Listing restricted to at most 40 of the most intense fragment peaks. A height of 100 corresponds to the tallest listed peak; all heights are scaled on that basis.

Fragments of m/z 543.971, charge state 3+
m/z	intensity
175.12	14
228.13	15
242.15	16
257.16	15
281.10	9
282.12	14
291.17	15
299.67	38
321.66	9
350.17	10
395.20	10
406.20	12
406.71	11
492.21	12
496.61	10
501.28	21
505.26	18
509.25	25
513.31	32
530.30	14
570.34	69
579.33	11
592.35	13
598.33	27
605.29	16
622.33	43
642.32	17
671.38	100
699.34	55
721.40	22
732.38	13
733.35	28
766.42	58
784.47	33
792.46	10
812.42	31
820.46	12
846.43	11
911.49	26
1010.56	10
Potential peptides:
  LQSDFAALLTGPLQR, probability 99%
Modified residues: none
Formula: C73H120N20O22
Calculated monoisotopic mass: 1628.8886 Da
Matched intensity: 34%
Backbone bonds with an ion: 7 of 14
From protein: Centromere protein O (CENPO, Q9BU64)
Species: Homo sapiens
Neutral mass: 1628.891 Da
Residues the ladder does not order: L1-Q2, S3-A7, P12-Q14
Peak labels: 175.12 = y1+, 513.31 = y4+, 257.16 = y4++, 570.34 = y5+, 671.38 = y6+, 784.47 = y7+, 242.15 = b2+, 733.35 = b7+, 846.43 = b8+

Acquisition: Sampled organism(s): Homo sapiens. Recorded for this sample: strain: NB4; material: cells; medium: RPMI-1640; method: label-free nanoLC-MS/MS, Q Exactive, Top10 HCD. Enzyme used for proteolysis: trypsin. Note that fragmentation was by HCD.